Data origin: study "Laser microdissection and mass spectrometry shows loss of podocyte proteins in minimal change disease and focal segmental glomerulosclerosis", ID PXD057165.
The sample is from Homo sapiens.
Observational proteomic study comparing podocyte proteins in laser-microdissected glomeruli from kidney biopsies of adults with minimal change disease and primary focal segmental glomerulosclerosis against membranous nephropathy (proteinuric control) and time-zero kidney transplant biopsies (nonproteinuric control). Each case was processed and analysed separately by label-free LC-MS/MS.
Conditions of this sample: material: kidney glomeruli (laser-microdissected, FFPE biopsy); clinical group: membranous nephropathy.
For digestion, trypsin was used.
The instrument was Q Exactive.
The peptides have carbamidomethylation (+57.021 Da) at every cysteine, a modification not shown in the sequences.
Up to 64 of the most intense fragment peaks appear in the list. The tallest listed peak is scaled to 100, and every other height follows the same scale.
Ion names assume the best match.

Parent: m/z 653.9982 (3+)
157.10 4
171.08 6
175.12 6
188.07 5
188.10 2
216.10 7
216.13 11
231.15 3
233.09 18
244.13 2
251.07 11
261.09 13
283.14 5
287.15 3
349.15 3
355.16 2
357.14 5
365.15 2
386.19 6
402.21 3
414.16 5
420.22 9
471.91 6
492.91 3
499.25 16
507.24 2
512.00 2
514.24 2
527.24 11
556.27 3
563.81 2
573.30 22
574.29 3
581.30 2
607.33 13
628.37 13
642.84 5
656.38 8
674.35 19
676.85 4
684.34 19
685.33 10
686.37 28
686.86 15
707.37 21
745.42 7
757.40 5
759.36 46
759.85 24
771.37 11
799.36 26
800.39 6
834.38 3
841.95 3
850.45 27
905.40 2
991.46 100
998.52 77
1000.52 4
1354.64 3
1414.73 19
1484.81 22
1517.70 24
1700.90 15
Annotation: y1 175.12 | y5 573.30 | y5^2 287.15 | y6 686.37 | y10 998.52 | y11^2 563.81 | y12^2 607.33 | y13^2 642.84 | y15 1484.81 | y17^2 850.45 | b2 261.09 | b8 834.38 | y5-NH3 556.27 | y17-NH3^2 841.95 | b14-H2O^2 685.33 | a2 233.09 | TGG internal 216.10
Sequences that fit:
- MESQLSASKPTGGLPETAR, 99%
PTMs: none | Chemical formula: C81H138N24O30S | Monoisotopic mass: 1958.9731 Da | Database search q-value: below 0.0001 | Taxon: Homo sapiens | Precursor neutral mass: 1958.973 Da | Order not shown by the fragments: M1-E2, S3-Q4, L5-S6, P10-G13, P15-A18